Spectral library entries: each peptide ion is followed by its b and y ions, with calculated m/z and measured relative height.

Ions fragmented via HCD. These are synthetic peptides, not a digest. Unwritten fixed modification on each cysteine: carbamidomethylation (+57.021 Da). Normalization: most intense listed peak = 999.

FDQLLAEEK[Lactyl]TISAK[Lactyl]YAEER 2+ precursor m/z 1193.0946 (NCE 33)
175.119 278 y1
263.103 207 b2
304.162 430 y2
391.161 950 b3
433.204 110 y3
504.241 676 y4
504.245 676 b4
617.329 130 b5
667.305 384 y5
688.366 78 b6
817.409 67 b7
867.421 335 y6
938.458 331 y7
946.452 53 b8
1025.490 999 y8
1138.574 481 y9
1239.622 750 y10
1439.738 517 y11
1568.780 486 y12
1697.823 489 y13
1768.860 640 y14
1881.944 210 y15
1881.948 210 b15

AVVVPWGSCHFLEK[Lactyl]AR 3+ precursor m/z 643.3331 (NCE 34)
171.113 897 b2
175.119 616 y1
246.156 74 y2
270.181 999 b3
288.161 22 y4^2
369.250 62 b4
446.272 178 y3
486.767 63 y7^2
575.315 228 y4
638.809 90 y10^2
652.382 35 b6
688.399 321 y5
835.467 550 y6
972.526 343 y7
1276.610 134 y10

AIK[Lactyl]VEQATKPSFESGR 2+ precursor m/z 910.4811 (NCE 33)
175.119 54 y1
185.128 51 b2
232.140 19 y2
319.172 143 y3
385.245 852 b3
448.215 56 y4
484.313 156 b4
540.278 15 y10^2
595.283 42 y5
604.307 45 y11^2
613.343 83 b11^2
613.356 83 b5
668.828 69 y12^2
682.315 56 y6
718.362 110 y13^2
741.414 34 b6
779.368 999 y7
812.451 56 b7
818.420 274 y14^2
874.963 34 y15^2
907.463 278 y8
913.499 22 b8
1008.511 457 y9
1079.548 459 y10
1207.607 370 y11
1336.649 639 y12
1435.718 396 y13
1501.790 16 b13
1635.834 58 y14

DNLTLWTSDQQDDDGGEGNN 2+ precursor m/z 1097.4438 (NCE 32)
133.061 230 y1
230.077 999 b2
247.104 149 y2
304.125 251 y3
343.161 394 b3
433.168 13 y4
444.209 456 b4
547.211 105 y6
557.293 287 b5
662.238 102 y7
743.372 297 b6
777.265 44 y8
844.420 290 b7
892.292 39 y9
931.452 74 b8
1020.350 31 y10
1046.479 33 b9
1148.409 81 y11
1451.515 9 y14
1637.595 18 y15

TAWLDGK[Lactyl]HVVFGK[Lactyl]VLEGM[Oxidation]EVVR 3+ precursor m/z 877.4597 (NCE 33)
173.092 206 b2
175.119 349 y1
274.187 167 y2
359.171 343 b3
373.256 98 y3
472.255 59 b4
474.745 33 y8^2
502.298 135 y4
540.777 14 b9^2
587.282 33 b5
590.311 16 b10^2
649.334 60 y5
692.356 21 b12^2
706.355 784 y6
792.414 28 b13^2
835.398 801 y7
844.420 82 b7
893.980 29 y15^2
948.482 999 y8
981.479 241 b8
1022.548 27 y17^2
1047.550 462 y9
1080.062 51 y18^2
1080.547 437 b9
1136.604 83 y19^2
1179.616 475 b10
1228.630 113 b21^2
1229.644 135 y20^2
1247.666 56 y10
1304.688 151 y11
1326.684 192 b11
1383.706 150 b12
1451.756 166 y12
1550.825 126 y13
1583.822 125 b13
1649.893 35 y14
1682.890 41 b14
1786.952 23 y15
1795.974 21 b15

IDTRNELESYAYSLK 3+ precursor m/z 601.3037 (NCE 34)
147.113 413 y1
229.118 183 b2
260.197 221 y2
300.659 14 b5^2
330.166 18 b3
347.229 466 y3
365.180 118 b6^2
372.700 19 y6^2
421.722 37 b7^2
486.267 58 b4
510.292 383 y4
529.759 17 b9^2
581.329 519 y5
600.310 62 b5
601.801 64 y10^2
729.353 999 b6
744.393 313 y6
787.396 359 y13^2
831.425 666 y7
842.437 369 b7
844.910 360 y14^2
971.479 157 b8
1058.511 131 b9
1073.551 46 y9
1316.637 15 y11
1542.707 29 b13